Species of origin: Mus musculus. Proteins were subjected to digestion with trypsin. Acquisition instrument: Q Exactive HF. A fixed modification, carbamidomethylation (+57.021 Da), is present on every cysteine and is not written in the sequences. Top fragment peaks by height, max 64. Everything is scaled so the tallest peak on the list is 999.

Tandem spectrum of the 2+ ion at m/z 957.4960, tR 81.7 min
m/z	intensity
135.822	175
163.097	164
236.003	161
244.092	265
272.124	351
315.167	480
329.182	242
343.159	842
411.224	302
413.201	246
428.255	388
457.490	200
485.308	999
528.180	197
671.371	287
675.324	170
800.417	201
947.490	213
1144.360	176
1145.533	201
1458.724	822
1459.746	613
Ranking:
* VGDAIPSVEVFEGEPGK[Propionyl]K, 35%
Measured neutral mass: 1912.977 Da
Assigned peaks:
135.822	175	?
163.097	164	?
236.003	161	?
244.092	265	internal GDA
272.124	351	b3
315.167	480	a4
329.182	242	?
343.159	842	b4
411.224	302	?
413.201	246	internal PSVE
428.255	388	?
457.490	200	?
485.308	999	y4
528.180	197	?
671.371	287	y6
675.324	170	?
800.417	201	y7
947.490	213	y8
1144.360	176	?
1145.533	201	?
1458.724	822	y13
1459.746	613	?